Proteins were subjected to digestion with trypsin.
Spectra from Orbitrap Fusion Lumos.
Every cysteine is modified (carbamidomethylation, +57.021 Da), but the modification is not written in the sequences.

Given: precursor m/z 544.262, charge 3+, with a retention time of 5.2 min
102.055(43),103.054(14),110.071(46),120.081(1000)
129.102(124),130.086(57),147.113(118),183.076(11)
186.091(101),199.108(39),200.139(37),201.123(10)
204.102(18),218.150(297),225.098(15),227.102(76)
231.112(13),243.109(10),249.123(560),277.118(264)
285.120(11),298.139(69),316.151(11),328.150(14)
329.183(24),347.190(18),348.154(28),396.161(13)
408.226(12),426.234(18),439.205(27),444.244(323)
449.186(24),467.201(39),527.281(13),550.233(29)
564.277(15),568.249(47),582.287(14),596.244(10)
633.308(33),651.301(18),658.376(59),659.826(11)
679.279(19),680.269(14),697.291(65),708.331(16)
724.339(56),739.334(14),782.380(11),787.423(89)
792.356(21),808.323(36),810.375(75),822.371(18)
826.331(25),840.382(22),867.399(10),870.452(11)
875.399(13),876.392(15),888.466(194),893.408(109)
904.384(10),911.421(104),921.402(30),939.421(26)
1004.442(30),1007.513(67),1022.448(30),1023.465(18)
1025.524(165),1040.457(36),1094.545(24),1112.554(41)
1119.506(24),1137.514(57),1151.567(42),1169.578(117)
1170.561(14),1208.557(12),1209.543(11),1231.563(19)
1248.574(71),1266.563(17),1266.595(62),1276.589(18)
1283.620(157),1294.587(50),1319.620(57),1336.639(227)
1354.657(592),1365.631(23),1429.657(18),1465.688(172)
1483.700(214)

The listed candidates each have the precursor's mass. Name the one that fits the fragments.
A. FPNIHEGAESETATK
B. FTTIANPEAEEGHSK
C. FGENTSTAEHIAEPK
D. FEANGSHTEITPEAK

(D)

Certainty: almost certain
Fragment assignments: {"120.081": "F immonium", "1354.657": "y13", "249.123": "a2", "444.244": "y4", "218.150": "y2", "277.118": "b2", "1336.639": "y13-H2O", "1483.700": "y14", "888.466": "y8", "1465.688": "y14-H2O", "1025.524": "y9", "1283.620": "y12", "129.102": "y1-H2O", "147.113": "y1", "1169.578": "y11", "787.423": "y7", "227.102": "int. PE", "298.139": "int. PEA", "1007.513": "y9-H2O", "1266.595": "y12-NH3", "658.376": "y6", "130.086": "y1-NH3", "110.071": "H immonium", "102.055": "E immonium", "1151.567": "y11-H2O", "1112.554": "y10", "199.108": "int. TP", "200.139": "y2-H2O", "633.308": "y12-H2O 2+", "348.154": "b3", "1094.545": "y10-H2O", "329.183": "y3-H2O", "347.190": "y3", "426.234": "y4-H2O", "1266.563": "b12-H2O", "225.098": "int. SH", "328.150": "int. TPE", "396.161": "int. NGSH", "527.281": "y5-H2O", "870.452": "y8-H2O", "243.109": "int. ANG", "201.123": "y2-NH3"}